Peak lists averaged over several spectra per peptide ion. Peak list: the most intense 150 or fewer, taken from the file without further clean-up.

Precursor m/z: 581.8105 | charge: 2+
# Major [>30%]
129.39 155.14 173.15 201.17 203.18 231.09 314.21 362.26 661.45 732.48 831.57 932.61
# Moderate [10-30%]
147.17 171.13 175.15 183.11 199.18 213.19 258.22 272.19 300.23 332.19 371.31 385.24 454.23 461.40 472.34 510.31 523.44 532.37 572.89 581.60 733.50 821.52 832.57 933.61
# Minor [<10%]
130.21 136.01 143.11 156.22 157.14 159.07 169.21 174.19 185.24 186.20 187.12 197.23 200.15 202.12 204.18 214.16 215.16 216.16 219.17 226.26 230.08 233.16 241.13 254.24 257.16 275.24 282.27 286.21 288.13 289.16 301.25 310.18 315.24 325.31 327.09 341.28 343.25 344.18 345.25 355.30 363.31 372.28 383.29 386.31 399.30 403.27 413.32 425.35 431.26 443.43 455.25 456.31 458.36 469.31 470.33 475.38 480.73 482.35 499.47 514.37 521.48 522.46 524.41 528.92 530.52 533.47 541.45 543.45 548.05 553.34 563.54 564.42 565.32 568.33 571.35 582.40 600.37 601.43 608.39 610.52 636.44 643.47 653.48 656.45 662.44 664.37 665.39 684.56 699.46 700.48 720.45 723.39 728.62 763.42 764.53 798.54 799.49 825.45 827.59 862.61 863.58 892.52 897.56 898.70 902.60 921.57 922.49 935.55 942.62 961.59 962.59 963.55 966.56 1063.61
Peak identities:
ion	m/z
y(7)	732.48
a(2)	203.18
y(9)	932.61
y(3)	362.26
y(8)	831.57
b(2)	231.09
y(6)	661.45
b(3)-18	314.21
y(9) isotope	933.61
y(5)	532.37
p-18^2+	572.89
y(7) isotope	733.50
y(4)	461.40
y(1)	147.17
b(3)	332.19
b(2)-18	213.19
y(2)-17	258.22
y(8) isotope	832.57
b(4)-18	413.32
y(2)	275.24
y(10)	1063.61
y(5) isotope	533.47
y(6) isotope	662.44
y(5)-18	514.37
b(4)	431.26
a(4)	403.27
y(3) isotope	363.31
Best candidate: VMTVAEAVSQK (confidence 0.99)
Mods: none; Calculated mass: 1161.6064 Da; Intensity explained: 40%; Cleavages seen: 10 of 10; Residues whose order the peaks leave open: none

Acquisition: Biological source: Zea mays. Fragmentation = HCD. Low-resolution MS/MS; allow 0.5 m/z on fragment masses.